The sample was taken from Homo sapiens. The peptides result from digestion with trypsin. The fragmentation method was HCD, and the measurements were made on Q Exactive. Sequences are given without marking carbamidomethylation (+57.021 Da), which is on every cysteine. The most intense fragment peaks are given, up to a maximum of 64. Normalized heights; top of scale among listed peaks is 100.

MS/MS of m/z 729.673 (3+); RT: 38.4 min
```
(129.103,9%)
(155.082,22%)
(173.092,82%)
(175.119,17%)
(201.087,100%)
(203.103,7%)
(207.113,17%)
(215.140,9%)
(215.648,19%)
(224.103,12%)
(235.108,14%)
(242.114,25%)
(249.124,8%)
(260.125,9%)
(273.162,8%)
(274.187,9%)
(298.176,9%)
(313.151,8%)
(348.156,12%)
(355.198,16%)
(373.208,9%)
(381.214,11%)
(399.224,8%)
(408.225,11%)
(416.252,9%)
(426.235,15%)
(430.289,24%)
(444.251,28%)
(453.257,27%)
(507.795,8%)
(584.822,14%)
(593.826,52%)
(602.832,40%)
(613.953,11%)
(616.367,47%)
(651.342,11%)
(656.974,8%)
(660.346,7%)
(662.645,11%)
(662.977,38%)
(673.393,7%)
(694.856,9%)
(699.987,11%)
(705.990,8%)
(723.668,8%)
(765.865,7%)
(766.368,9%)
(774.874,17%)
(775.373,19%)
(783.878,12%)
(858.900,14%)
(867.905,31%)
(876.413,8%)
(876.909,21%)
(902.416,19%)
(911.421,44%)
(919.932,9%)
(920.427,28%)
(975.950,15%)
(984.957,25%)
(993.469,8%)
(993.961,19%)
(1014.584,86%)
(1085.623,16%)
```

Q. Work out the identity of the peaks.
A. 175.119 = y(1) +R | 274.187 = y(2) +V | 430.289 = y(3) +R | 215.648 = y(3)^2+ | 273.162 = y(4)^2+ +D | 453.257 = y(7)^2+ +RGF | 602.832 = y(10)^2+ +LAD | 660.346 = y(11)^2+ +N[Deamidated] | 783.878 = y(13)^2+ +CS | 876.909 = y(15)^2+ +GE | 920.427 = y(16)^2+ +S | 613.953 = y(16)^3+ | 993.961 = y(17)^2+ +F | 662.977 = y(17)^3+ | 705.990 = y(18)^3+ +E | 201.087 = b(2) +AE | 348.156 = b(3) +F | 444.251 = y(7)-H2O^2+ | 593.826 = y(10)-H2O^2+ | 651.342 = y(11)-H2O^2+ | 694.856 = y(12)-H2O^2+ | 774.874 = y(13)-H2O^2+ | 867.905 = y(15)-H2O^2+ | 911.421 = y(16)-H2O^2+ | 984.957 = y(17)-H2O^2+ | 173.092 = a(2) | 723.668 = parent-H2O^3+ | 207.113 = internal FS-CO | 235.108 = internal FS | 775.373 = y(13)-H2O^2+ isotope

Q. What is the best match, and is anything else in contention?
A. AEFSGECSN[Deamidated]LADRGFDRVR
Posterior probability: 0.99